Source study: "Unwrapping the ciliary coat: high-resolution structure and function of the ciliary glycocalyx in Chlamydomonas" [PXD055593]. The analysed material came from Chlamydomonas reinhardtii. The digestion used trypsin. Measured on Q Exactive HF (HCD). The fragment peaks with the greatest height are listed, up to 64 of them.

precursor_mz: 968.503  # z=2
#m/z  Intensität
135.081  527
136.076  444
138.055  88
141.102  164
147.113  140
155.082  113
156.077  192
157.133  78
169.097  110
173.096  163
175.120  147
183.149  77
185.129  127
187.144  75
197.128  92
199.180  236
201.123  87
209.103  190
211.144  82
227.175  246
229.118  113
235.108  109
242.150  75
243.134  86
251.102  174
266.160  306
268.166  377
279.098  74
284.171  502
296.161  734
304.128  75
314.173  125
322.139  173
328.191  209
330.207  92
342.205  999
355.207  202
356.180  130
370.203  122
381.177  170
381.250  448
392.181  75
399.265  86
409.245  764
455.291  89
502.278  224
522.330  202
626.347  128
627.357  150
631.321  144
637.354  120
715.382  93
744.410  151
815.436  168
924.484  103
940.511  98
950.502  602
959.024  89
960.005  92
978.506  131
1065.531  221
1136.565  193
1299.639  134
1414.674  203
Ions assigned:
147.11  y1 +K
284.17  y2 +H
355.21  y3 +A
502.28  y4 +F
631.32  y5 +E
744.41  y6 +L
815.44  y7 +A
978.51  y8 +Y
1065.53  y9 +S
1136.57  y10 +A
1299.64  y11 +Y
1414.67  y12 +D
296.16  b3 +[Gln->pyro-Glu]-QAI
409.25  b4 +L
522.33  b5 +L
637.35  b6 +D
266.16  y2-H2O
155.08  a2
268.17  a3
381.25  a4
304.13  internal YAS-H2O
314.17  internal ALE
322.14  internal YAS
342.21  internal LLD
392.18  internal LDY
136.08  imm. Y
Match: [Gln->pyro-Glu]-QAILLDYASYALEFAHK
Assignment confidence: 0.99
Not ruled out: none close
Elemental formula: C92H134N20O26; Calculated mass: 1934.9778 Da; Matched intensity: 57%; Bonds covered: 14 of 16; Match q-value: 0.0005; From protein: Central apparatus associated protein C1a-32 (CHLRE_09g389282v5, Q45QX5); Protein's organism: Chlamydomonas reinhardtii; Residues the ladder does not order: Q1-I3